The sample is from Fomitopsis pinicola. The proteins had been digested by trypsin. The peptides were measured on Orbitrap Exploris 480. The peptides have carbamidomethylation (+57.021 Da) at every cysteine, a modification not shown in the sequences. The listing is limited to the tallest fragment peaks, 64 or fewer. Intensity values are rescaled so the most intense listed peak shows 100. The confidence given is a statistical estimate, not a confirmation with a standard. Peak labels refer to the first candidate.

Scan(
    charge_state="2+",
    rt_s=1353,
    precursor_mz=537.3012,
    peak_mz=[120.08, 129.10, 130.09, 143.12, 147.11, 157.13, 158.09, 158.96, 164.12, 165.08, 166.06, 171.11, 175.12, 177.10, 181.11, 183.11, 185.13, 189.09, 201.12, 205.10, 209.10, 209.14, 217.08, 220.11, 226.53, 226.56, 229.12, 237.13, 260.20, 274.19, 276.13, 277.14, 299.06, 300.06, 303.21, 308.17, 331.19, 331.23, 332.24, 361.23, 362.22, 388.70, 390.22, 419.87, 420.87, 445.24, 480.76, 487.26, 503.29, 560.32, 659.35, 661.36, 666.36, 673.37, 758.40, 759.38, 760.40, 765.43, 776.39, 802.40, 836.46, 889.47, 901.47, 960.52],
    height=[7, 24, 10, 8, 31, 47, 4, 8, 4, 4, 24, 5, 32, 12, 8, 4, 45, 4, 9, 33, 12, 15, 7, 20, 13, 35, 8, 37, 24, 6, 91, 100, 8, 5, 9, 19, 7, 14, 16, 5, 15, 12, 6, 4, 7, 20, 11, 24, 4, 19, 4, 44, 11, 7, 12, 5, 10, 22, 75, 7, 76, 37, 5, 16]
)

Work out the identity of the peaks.
y7: 776.39
a2: 157.13
b2: 185.13
y6: 661.36
y8: 889.47
y1: 175.12
y8++: 445.24
y5: 560.32
y9: 960.52
y7++: 388.70
y9++: 480.76
y2: 303.21
y6++: 331.19
y1-NH3: 158.09
y4: 503.29

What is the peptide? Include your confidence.
- LAIDTGAEKR	99%

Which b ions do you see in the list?
b2.

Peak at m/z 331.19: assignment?
The identity of the m/z 331.19 peak is y6++: the last 6 residues (TGAEKR), charge 2+.

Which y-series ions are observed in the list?
y1, y2, y4, y5, y6, y7, y8 and y9.

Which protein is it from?
alcohol dehydrogenase (DAEQUDRAFT_725868, A0A165QTF4, Daedalea quercina), residues 314 to 323 (shared; other genes: 1).